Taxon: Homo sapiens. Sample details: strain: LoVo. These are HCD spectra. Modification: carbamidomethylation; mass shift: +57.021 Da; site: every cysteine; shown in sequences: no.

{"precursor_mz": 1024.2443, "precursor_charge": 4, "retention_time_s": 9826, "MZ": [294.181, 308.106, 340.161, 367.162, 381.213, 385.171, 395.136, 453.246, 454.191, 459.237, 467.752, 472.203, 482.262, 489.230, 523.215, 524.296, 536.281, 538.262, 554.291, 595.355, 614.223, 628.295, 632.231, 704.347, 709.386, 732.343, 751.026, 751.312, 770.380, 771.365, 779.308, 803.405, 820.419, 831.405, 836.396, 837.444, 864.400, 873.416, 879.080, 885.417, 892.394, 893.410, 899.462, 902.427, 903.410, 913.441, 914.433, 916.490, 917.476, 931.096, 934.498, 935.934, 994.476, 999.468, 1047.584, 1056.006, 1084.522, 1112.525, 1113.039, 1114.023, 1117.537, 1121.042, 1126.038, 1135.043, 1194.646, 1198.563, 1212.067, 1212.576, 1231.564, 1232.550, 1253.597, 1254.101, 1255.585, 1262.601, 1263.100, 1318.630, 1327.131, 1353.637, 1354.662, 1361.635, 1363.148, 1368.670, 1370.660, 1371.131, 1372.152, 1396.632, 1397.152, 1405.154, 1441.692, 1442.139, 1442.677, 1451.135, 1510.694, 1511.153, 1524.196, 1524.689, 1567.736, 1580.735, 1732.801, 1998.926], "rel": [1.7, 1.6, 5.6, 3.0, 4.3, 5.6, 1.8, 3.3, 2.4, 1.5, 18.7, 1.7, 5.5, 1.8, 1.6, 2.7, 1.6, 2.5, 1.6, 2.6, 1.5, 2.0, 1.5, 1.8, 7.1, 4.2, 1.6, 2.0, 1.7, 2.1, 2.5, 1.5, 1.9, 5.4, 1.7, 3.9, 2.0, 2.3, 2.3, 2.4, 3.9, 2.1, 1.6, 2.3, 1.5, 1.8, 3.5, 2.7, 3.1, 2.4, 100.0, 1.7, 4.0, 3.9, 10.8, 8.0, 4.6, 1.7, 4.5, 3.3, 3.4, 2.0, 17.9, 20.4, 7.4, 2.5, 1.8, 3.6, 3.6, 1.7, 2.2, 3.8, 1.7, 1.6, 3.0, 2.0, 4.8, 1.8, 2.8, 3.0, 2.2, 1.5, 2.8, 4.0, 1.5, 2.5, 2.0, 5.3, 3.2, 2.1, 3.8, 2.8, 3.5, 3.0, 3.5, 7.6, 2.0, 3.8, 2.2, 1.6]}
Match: AISHEGHVYGFGLSNYHQLGTPGTESCFIPQNLTSFK (0.99)
Modifications: only the fixed ones | Molecular formula: C184H269N49O56S | Calculated mass: 4092.9428 Da | Share of listed intensity explained: 74% | Backbone bonds with an ion: 26 of 36 | Protein match: Regulator of chromosome condensation (RCC1, P18754) | Protein positions: 254-290 | Protein's organism: Homo sapiens | Stretches of unproven order: A1-E5, G6-H7, G10-F11, S14-N15, P22-G23, N32-L33, F36-K37
Matched peaks: 294.181 y2 +FK, 381.213 y3 +S, 482.262 y4 +T, 709.386 y6 +NL, 837.444 y7 +Q, 934.498 y8 +P, 467.752 y8^2+, 1047.584 y9 +I, 524.296 y9^2+, 1194.646 y10 +F, 1354.662 y11 +C, 836.396 y14^2+ +TES, 913.441 y16^2+ +PG, 1113.039 y20^2+, 1263.100 y22^2+ +YH, 538.262 b5, 732.343 b7 +GH, 831.405 b8 +V, 994.476 b9 +Y, 1198.563 b11 +GF, 1255.585 b12 +G, 628.295 b12^2+, 1368.670 b13 +L, 1732.801 b16 +SNY, 999.468 b18^2+ +HQ, 1056.006 b19^2+ +L, 704.347 b19^3+, 1084.522 b20^2+ +G, 1135.043 b21^2+ +T, 1212.067 b23^2+ +PG, 1262.601 b24^2+ +T, 1327.131 b25^2+ +E, 1524.196 b28^2+ +SCF, 1580.735 b29^2+ +I, 820.419 y7-17, 916.490 y8-18, 917.476 y8-17, 459.237 y8-17^2+, 1126.038 b21-18^2+, 1253.597 b24-18^2+, 1254.101 b24-17^2+, 1361.635 b26-18^2+, 1442.139 b27-17^2+, 308.106 internal-CF, 340.161 internal-PQN, 385.171 internal-PGTE, 395.136 internal-SCF, 453.246 internal-IPQN, 472.203 internal-PGTES, 554.291 internal-PQNLT, 632.231 internal-PGTESC, 1212.576 b23^2+ isotope, 1524.689 b28^2+ isotope